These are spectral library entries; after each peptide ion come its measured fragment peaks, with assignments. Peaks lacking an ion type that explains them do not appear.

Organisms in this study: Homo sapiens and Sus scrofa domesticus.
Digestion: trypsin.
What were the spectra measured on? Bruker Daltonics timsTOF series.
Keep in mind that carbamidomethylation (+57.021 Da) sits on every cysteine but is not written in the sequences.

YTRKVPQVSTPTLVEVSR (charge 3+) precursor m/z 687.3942
450.764 <100.0> y8^2
486.785 <49.5> b8^2
490.264 <29.4> y4
513.272 <15.7> int. PQVST
580.831 <51.5> b10^2
589.333 <28.4> y5
620.391 <51.5> a5
620.842 <23.5> b11-NH3^2
648.378 <46.1> b5
658.365 <39.2> y12^2
679.879 <45.6> b12^2
681.381 <36.8> p-H2O^3
702.414 <48.5> y6
706.889 <4.4> y13^2
803.463 <5.4> y7
873.503 <13.2> b7
889.525 <30.9> y16-H2O^2
900.520 <42.1> y8
1059.599 <25.5> b9
1088.595 <20.1> y10
Probability correct: 99%

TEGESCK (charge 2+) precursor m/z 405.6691
270.106 <4.2> b3-H2O
288.124 <2.2> b3
290.113 <3.3> y2-NH3
307.144 <9.4> y2
377.142 <2.0> y3-NH3
394.176 <20.6> y3
504.193 <1.9> b5
505.211 <6.6> y4-H2O
523.218 <9.1> y4
562.228 <7.4> y5-H2O
580.242 <100.0> y5
691.274 <9.4> y6-H2O
709.287 <30.5> y6
Probability correct: 99%